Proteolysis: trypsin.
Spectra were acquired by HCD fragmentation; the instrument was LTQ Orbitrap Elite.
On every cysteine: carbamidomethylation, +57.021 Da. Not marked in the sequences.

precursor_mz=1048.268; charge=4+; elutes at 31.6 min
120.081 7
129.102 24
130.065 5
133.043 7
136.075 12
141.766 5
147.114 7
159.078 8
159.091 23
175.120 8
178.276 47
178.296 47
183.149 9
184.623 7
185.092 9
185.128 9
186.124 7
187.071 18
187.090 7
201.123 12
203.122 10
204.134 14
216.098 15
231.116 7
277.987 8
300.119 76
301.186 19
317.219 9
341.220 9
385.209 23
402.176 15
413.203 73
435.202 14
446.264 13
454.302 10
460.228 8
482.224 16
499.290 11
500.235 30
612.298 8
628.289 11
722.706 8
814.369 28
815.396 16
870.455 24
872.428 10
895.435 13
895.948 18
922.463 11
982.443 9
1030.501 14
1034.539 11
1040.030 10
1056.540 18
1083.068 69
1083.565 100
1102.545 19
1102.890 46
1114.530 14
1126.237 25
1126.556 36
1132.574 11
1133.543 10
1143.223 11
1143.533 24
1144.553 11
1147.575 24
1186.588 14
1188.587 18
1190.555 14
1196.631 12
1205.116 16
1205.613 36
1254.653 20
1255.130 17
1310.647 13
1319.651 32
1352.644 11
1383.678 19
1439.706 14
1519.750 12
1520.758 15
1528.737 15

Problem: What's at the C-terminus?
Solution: Lysine, symbol K.

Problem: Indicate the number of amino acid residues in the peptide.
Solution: The peptide has 38 residues.

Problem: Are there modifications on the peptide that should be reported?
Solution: Affirmative: acetylation on the N-terminus.

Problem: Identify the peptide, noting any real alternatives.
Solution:
  (ac)-AADISQWAGPLCLQEVDEPPQHALRVDYAGVTVDELGK - 99%

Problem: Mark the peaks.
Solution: y(29)+++ = 1083.565, b(3) = 300.119, b(4) = 413.203, y(20)++ = 1083.068, y(22)++ isotope = 1205.613, b(5) = 500.235, b(7) = 814.369, y(31)+++ = 1126.237, y(1)-H2O = 129.102, y(21)++ = 1147.575, imm. W = 159.091, a(4) = 385.209, y(23)++ = 1254.653, y(30)+++ = 1102.545, int. AD = 187.071, y(22)++ = 1205.116, b(5)-H2O = 482.224, int. SQ = 216.098, int. SQW = 402.176, y(2) = 204.134, y(26)++ = 1439.706, y(24)-NH3++ = 1310.647, y(4) = 446.264, int. IS = 201.123, y(27)++ = 1519.750, imm. Y = 136.075, y(19)++ = 1034.539, b(6) = 628.289, y(25)+++ = 922.463, int. AL = 185.128, y(3) = 317.219, b(2) = 185.092, int. PPQH = 460.228, int. AD-CO = 159.078, y(2)-H2O = 186.124, y(1) = 147.114, imm. C(cam) = 133.043

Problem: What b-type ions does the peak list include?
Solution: b2, b3, b4, b5, b6 and b7.

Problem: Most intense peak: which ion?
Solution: The annotation at m/z 1083.565 is y(29)+++, which stands for the last 29 residues (PLCLQEVDEPPQHALRVDYAGVTVDELGK), charge 3+.

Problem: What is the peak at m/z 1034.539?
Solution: m/z 1034.539 is y(19)++: the last 19 residues (PQHALRVDYAGVTVDELGK), charge 2+.